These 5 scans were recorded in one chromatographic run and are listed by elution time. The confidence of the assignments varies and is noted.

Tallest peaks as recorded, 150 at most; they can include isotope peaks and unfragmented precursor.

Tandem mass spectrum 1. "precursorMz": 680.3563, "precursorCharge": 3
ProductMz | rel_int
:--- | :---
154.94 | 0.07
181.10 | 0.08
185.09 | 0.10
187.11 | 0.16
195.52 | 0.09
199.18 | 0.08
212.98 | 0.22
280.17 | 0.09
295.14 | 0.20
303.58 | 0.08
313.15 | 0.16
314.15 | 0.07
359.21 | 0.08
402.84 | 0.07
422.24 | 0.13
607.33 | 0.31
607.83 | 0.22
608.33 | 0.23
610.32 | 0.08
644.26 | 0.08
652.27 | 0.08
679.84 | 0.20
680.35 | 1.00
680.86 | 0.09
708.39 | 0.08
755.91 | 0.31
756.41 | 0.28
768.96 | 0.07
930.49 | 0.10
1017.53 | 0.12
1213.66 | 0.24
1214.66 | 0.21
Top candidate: DVPSQPTVPVSSPSTAKPSR as its M+2 isotope
Estimated confidence: favoured, 65%
Lower-ranked matches: DVPSQ[Deamidated]PTVPVSSPSTAKPSR as its M+1 isotope (outside chance, 25%)
The extra dalton could be deamidation or an isotope peak.
Protein: La ribonucleoprotein 4 (LARP4, F1MHD9)
Matched peaks, assuming the first: y15^2+ = 755.91, y12^2+ = 607.33, y15^2+ isotope = 756.41, y12 = 1213.66, y18^3+ = 608.33, y12^2+ isotope = 607.83, y12 isotope = 1214.66, int(PSQ-H2O) = 295.14, int(PSQ) = 313.15, a2 = 187.11, y8^2+ = 422.24, y10 = 1017.53, y9 = 930.49, int(PS) = 185.09, int(PSQPTV) = 610.32, y3 = 359.21, int(PSQ) isotope = 314.15

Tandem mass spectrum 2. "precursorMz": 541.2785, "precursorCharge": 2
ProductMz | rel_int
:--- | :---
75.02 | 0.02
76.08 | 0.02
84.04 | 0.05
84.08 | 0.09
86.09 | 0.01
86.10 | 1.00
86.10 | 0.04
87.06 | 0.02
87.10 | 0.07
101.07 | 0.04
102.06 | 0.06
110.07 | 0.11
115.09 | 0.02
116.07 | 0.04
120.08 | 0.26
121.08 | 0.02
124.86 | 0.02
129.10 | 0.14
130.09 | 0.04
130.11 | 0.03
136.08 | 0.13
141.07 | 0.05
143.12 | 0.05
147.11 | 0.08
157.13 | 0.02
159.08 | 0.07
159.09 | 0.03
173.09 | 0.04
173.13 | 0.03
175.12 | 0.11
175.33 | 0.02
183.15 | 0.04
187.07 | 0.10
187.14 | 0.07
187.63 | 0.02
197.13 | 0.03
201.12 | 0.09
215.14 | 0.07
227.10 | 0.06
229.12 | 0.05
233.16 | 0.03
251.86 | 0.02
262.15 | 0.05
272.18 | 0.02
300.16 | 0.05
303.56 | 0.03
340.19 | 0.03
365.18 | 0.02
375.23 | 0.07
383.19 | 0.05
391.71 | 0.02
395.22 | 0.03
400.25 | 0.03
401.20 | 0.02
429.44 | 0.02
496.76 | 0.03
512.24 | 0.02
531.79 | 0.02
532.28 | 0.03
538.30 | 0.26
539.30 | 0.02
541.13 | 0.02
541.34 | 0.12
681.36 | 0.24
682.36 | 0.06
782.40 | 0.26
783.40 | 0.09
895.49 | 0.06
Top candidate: ADLTE[Methyl]YLSR
Estimated confidence: probable, 90%
Elemental formula: C47H76N12O17
Protein: Cytochrome b-c1 complex subunit 1, mitochondrial (UQCRC1, P31800)
Matched peaks: imm. L/I = 86.10, y6 = 782.40, y4 = 538.30, y5 = 681.36, imm. Y = 136.08, y1 = 175.12, b2 = 187.07, int(LS) = 201.12, y6 isotope = 783.40, int(LT-CO) = 187.14, a2 = 159.08, imm. L/I isotope = 87.10, int(LT) = 215.14, y3 = 375.23, y7 = 895.49, y5 isotope = 682.36, y2 = 262.15, int(DL) = 229.12, b3 = 300.16, b4-H2O = 383.19, int(LS-CO) = 173.13, int(LT-H2O) = 197.13, y8-H2O^2+ = 496.76, p-H2O^2+ = 532.28, b4 = 401.20, y6^2+ = 391.71

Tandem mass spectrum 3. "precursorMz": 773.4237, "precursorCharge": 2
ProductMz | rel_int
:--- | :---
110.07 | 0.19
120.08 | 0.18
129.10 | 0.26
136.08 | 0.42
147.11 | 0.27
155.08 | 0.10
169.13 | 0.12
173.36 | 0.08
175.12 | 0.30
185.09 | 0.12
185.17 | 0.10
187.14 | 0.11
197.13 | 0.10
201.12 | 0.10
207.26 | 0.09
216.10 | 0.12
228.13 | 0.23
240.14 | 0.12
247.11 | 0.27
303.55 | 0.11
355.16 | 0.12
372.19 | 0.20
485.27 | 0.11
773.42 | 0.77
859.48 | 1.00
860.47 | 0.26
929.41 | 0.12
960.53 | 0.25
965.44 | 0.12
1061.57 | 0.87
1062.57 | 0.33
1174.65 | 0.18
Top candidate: GSLNITTPGVQIW[Trp->Kynurenin]R
Estimated confidence: outside chance, 35%
Lower-ranked matches: something unlisted (favoured, 65%)
Matched peaks: y7 = 859.48, y9 = 1061.57, p^2+ = 773.42, y9 isotope = 1062.57, y1 = 175.12, y8 = 960.53, int(LN) = 228.13, b4 = 372.19, y10 = 1174.65, b4-NH3 = 355.16, b3-H2O = 240.14, b5 = 485.27, int(PG) = 155.08, int(SL) = 201.12

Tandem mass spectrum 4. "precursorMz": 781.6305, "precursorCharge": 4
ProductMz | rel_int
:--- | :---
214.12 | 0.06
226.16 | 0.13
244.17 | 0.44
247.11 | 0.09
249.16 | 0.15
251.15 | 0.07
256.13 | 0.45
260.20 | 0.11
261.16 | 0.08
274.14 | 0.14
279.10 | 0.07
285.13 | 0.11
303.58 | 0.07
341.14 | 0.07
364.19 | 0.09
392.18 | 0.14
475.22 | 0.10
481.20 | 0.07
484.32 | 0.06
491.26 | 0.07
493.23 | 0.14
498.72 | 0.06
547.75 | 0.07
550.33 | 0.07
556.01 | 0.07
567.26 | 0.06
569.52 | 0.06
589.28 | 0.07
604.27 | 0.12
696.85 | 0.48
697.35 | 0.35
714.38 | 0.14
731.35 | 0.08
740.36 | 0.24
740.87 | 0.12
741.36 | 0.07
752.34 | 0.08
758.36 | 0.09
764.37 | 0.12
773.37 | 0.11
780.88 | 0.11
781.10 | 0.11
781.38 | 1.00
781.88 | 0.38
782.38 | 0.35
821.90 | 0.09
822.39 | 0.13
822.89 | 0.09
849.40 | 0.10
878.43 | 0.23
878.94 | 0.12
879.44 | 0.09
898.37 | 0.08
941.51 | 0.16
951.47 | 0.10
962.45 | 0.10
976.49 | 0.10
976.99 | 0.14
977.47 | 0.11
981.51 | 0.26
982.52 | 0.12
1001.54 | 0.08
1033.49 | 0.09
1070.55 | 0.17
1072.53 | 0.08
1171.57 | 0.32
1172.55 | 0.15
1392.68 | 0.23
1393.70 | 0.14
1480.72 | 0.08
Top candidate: SSVVDDMVHSNPVLYSPGEQPDHC[Propionamide]VVIK as its M+1 isotope
Estimated confidence: probable, 90%
Elemental formula: C135H212N36O45S2
Protein: Inositol-3-phosphate synthase 1 (ISYNA1, Q2NL29)
Matched peaks: y12^2+ = 696.85, b3-H2O = 256.13, y12^2+ isotope = 697.35, y8 = 981.51, y13^2+ = 740.36, y12 = 1392.68, y15^2+ = 878.43, b3 = 274.14, y17^2+ isotope = 976.99, b15^2+ = 822.39, y8 isotope = 982.52, y15^2+ isotope = 878.94, y13^2+ isotope = 740.87, y2 = 260.20, y17^2+ = 976.49, b15^2+ isotope = 822.89, y15^2+ 2nd isotope = 879.44, y14^2+ = 821.90, int(LYS) = 364.19, b14 = 1480.72, y13-H2O^2+ = 731.35, y13^2+ 2nd isotope = 741.36, int(QPD) = 341.14, y8^2+ = 491.26

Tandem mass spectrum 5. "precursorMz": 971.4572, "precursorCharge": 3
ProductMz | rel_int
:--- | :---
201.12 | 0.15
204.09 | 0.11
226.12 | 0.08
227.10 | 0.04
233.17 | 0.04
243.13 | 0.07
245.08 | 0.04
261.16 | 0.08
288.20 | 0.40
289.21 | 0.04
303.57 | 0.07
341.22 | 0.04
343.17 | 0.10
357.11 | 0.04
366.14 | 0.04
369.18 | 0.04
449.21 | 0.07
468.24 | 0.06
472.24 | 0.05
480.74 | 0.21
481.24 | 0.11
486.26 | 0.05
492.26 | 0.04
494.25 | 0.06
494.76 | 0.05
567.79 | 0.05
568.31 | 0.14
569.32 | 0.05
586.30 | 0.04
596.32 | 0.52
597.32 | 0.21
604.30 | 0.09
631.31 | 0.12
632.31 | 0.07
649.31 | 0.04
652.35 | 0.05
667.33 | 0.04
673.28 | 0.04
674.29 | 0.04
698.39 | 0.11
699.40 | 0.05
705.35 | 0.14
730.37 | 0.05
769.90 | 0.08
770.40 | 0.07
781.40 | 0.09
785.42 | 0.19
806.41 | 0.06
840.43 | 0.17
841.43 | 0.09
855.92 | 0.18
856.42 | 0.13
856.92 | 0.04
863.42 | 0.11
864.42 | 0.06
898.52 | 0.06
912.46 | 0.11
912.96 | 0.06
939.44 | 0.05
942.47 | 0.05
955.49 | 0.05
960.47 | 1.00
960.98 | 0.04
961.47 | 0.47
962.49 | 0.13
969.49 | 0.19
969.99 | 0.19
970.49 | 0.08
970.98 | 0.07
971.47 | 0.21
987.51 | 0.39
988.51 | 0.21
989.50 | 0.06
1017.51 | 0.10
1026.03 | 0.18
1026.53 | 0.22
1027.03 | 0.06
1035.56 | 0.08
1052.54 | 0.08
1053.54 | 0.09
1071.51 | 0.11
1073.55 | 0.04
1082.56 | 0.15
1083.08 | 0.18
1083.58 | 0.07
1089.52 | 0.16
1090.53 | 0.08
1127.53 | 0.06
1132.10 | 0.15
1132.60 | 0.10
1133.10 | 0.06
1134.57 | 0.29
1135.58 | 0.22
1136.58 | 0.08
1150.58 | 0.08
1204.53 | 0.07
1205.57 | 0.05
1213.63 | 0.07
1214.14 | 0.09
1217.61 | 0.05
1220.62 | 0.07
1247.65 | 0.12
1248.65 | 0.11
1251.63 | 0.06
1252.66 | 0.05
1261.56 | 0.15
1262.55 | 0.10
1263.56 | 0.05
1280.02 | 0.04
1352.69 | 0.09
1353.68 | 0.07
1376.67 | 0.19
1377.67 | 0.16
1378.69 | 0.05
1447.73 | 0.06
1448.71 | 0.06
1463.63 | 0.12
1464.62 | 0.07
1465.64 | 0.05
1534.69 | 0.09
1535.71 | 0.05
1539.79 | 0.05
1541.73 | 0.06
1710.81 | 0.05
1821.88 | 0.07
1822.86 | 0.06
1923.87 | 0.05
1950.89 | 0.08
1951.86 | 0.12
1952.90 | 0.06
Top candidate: GYGYYRTVIFSAM[Oxidation]FGGYSLYYFNR as its M+1 isotope
Estimated confidence: uncertain, 50%
Lower-ranked matches: something unlisted (uncertain, 50%)
Matched peaks: b8 = 960.47, b8 isotope = 961.47, b8^2+ = 480.74, y7 = 962.49, b8^2+ isotope = 481.24, b10 = 1220.62, b12 = 1378.69, b8-H2O = 942.47, b9 = 1073.55

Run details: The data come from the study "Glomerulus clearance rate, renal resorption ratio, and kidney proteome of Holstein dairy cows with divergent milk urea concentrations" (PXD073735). organism=Bos taurus. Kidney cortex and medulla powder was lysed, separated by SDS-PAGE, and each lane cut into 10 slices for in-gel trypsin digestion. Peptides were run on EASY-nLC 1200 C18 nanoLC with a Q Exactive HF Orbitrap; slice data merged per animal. Sample details: strain: German Holstein; material: kidney cortex and medulla; medium: total mixed ration, 15% crude protein. Digestion was done with trypsin. The spectra were recorded on Q Exactive HF.